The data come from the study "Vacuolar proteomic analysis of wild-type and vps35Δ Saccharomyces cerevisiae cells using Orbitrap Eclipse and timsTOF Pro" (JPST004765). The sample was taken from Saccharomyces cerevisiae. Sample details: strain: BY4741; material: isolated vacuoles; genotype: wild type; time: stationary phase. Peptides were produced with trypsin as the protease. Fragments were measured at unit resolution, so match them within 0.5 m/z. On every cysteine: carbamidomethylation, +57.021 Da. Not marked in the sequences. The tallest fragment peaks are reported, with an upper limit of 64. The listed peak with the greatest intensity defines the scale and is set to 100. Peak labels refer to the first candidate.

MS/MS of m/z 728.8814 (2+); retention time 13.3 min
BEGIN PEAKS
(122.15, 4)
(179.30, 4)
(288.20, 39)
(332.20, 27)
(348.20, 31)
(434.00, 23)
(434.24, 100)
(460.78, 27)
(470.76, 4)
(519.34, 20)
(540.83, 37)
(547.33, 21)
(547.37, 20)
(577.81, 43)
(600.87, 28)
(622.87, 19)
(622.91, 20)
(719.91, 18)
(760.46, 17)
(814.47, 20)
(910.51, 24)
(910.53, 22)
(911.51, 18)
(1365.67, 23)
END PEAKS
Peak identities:
288.20: y2 +LR
540.83: y10++
434.24: b4
519.34: a5
547.33: b5 or y5
910.51: y8 or b8
719.91: prec-H2O++
Putative peptide: NVYGIPEHATSLR, probability 0.75 / anything else, probability 0.25